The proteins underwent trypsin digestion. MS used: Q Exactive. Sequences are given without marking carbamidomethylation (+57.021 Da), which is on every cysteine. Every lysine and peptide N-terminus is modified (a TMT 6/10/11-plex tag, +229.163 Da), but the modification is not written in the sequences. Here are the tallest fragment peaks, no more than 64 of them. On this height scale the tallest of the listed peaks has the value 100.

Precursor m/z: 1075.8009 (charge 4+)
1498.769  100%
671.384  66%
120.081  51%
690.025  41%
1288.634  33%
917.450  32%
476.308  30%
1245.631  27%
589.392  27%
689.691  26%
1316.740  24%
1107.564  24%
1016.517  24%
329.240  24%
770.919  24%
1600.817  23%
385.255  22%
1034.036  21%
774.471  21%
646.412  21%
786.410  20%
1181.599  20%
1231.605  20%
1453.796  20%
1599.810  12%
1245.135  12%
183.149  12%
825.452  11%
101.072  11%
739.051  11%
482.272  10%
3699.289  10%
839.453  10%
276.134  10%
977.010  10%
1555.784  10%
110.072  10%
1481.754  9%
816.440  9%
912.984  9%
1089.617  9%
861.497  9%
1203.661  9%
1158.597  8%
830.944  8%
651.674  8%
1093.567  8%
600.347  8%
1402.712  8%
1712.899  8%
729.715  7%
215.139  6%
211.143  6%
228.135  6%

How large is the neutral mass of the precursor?
M = (m/z − 1.00728) × 4 = 4299.174 Da.

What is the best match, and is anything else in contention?
VFLGQSIDNLHSHFQNFFQVITPLGSQVMDATNPIR
Confidence in the match: 99%
Could also be: -

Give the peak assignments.
1498.769 is y14, 671.384 is y6, 120.081 is immonium F, 690.025 is b16+++ iso1, 1288.634 is y12, 917.450 is y8, 476.308 is b2, 1245.631 is b19++ iso1, 589.392 is b3, 689.691 is b16+++, 1316.740 is b10, 1107.564 is b17++, 1016.517 is y9, 329.240 is b1, 770.919 is b12++, 1600.817 is y15 iso1, 385.255 is y3, 1034.036 is b16++, 774.471 is b5, 646.412 is b4, 786.410 is y7, 1231.605 is y11, 1453.796 is b11, 1599.810 is y15, 1245.135 is b19++, 183.149 is int(PL-CO), 101.072 is immonium Q, 482.272 is y4-NH3, 839.453 is b13++, 276.134 is int(FQ), 977.010 is b15++, 110.072 is immonium H, 1481.754 is y14-NH3, 912.984 is b14++, 1089.617 is b8, 861.497 is b6, 1203.661 is b9, 830.944 is b13-NH3++, 651.674 is b15+++, 600.347 is y5, 1712.899 is y16, 215.139 is int(IT), 211.143 is int(PL), 228.135 is int(NL)

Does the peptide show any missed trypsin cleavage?
There are none.

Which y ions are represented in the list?
y3, y5, y6, y7, y8, y9, y11, y12, y14, y15 and y16.